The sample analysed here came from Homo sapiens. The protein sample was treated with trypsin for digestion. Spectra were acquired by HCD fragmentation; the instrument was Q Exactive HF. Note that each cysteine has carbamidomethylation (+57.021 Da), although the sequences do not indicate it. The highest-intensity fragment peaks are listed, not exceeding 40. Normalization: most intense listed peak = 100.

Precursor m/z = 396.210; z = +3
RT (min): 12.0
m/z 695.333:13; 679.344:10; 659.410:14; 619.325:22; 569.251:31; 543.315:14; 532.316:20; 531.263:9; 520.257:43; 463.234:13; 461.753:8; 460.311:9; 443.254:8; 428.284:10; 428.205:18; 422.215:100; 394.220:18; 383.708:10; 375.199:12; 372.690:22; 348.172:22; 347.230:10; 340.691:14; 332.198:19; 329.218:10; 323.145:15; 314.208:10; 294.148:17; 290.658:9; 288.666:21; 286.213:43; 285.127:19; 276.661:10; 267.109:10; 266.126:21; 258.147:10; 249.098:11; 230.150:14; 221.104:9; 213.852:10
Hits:
1. K[Lactyl]IEHDVVM[Oxidation]K: 0.75
2. another sequence or form: 0.25
Precursor neutral mass: 1185.608 Da
Ion assignments: y2 at 294.148; y6^2 at 372.690; b2 at 314.208; b3 at 443.254; b4^2 at 290.658; b5 at 695.333; b5^2 at 348.172; y2-CH4SO at 230.150; y3-CH4SO at 329.218; y4-CH4SO at 428.284; y5-CH4SO at 543.315; y6-CH4SO^2 at 340.691; y7-H2O^2 at 428.205; a2 at 286.213